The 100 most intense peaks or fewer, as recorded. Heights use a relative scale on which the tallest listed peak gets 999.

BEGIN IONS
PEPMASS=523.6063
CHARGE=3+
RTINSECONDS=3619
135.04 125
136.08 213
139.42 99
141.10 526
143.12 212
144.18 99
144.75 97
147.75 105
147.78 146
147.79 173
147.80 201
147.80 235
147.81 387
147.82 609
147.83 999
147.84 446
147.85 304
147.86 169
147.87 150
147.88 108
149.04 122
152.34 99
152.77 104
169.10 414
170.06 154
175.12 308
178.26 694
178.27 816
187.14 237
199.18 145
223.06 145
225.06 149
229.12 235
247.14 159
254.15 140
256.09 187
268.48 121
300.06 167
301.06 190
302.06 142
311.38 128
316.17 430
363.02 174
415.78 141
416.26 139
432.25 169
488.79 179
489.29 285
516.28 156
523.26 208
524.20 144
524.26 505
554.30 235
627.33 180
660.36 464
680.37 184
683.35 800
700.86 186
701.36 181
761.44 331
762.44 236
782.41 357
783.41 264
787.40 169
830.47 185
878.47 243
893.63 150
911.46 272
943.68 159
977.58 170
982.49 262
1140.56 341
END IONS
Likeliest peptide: PAFLSAAEVEEHLR
Match probability: 99%
Modified residues: none
Formula: C70H109N19O22
Calculated monoisotopic mass: 1567.7995 Da
Bond coverage: 10 of 13
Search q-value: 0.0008
From protein: Ketimine reductase mu-crystallin (CRYM, A0A8I5NPW9)
Protein positions: 5-18
Specificity: one end was not made by the enzyme
Matched peaks:
141.10  a(2)
169.10  b(2)
175.12  y(1)
316.17  b(3)
516.28  b(5)
554.30  y(4)
627.33  y(11)++
683.35  y(5)
700.86  y(12)++
701.36  y(12)++ isotope
782.41  y(6)
783.41  y(6) isotope
787.40  b(8)
911.46  y(7)
982.49  y(8)
1140.56  y(10)

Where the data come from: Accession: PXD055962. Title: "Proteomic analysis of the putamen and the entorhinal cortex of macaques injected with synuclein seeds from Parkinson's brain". Baboons were injected in the striatum with small or large alpha-synuclein proteopathic seeds purified from Parkinson's disease brains to study prion-like spreading in primates. Proteomics of the putamen (local) and entorhinal cortex (distant) was performed to assess temporal and spatial responses to seed injection. The sample: organism: Papio (baboon). The protein sample was treated with trypsin for digestion. Acquired on Orbitrap Fusion Lumos with HCD.